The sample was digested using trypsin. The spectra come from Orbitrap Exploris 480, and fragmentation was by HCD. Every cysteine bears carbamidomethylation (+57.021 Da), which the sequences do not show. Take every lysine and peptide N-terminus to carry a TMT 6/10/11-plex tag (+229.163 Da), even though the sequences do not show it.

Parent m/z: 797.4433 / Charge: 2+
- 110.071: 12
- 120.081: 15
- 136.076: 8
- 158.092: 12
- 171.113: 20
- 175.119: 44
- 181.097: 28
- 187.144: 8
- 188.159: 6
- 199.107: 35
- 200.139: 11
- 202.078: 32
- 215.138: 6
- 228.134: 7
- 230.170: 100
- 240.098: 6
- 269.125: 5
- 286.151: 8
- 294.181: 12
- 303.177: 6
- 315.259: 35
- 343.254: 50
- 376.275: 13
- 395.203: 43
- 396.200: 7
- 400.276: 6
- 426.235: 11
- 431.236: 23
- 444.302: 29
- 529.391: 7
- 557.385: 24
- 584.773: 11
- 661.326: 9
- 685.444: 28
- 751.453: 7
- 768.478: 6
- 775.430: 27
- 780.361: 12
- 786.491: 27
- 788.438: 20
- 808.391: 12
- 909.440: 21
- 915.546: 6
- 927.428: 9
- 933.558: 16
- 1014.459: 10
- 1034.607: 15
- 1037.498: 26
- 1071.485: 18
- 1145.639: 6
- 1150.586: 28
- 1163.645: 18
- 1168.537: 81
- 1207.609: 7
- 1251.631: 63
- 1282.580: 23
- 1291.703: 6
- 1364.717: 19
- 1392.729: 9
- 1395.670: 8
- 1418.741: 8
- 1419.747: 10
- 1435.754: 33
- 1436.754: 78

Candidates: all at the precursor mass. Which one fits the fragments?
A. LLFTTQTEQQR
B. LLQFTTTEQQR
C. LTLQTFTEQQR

Best fit: C

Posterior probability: 0.99
What each peak is: cleaved tag at 230.170 | y10 at 1251.631 | b1 at 343.254 | y1 at 175.119 | a1 at 315.259 | b2 at 444.302 | b4 at 685.444 | y9 at 1150.586 | b5 at 786.491 | y8 at 1037.498 | b3 at 557.385 | y3 at 431.236 | y7 at 909.440 | precursor-H2O²⁺ at 788.438 | b8 at 1163.645 | b6 at 933.558 | b7 at 1034.607 | imm F at 120.081 | y6 at 808.391 | y1-NH3 at 158.092 | y5 at 661.326 | internal TL-CO at 187.144 | y2-NH3 at 286.151 | a3 at 529.391 | y2 at 303.177 | b6-H2O at 915.546 | internal TL at 215.138 | b9 at 1291.703 | b5-H2O at 768.478 | b8-H2O at 1145.639